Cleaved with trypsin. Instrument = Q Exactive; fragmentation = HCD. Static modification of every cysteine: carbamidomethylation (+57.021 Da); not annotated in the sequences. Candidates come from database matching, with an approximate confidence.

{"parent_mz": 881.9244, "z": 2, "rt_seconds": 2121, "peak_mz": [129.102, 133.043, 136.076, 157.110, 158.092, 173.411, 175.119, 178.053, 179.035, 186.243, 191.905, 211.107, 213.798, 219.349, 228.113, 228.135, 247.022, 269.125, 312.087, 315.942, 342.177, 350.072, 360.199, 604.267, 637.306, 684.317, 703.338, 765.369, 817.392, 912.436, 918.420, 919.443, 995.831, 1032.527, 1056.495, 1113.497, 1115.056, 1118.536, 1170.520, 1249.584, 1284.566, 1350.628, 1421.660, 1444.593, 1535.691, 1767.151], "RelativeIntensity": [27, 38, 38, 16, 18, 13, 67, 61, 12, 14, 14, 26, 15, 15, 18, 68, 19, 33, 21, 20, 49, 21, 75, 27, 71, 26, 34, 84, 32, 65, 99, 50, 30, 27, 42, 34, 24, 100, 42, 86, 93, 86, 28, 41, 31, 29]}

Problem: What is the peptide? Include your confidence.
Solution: VQNATMSITNVEDANR
Posterior probability: 0.99

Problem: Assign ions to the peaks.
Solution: y1-H2O at 157.110; y1-NH3 at 158.092; y1 at 175.119; b2-NH3 at 211.107; b2 at 228.135; b3 at 342.177; y3 at 360.199; y5 at 604.267; y6 at 703.338; y7 at 817.392; y8 at 918.420; y10 at 1118.536; y11 at 1249.584; y12 at 1350.628; y13 at 1421.660; y14 at 1535.691

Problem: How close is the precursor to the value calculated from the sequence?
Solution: The calculated m/z comes out at 881.9231, for an error of +1.5 ppm.

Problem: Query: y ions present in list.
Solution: y1, y3, y5, y6, y7, y8, y10, y11, y12, y13 and y14.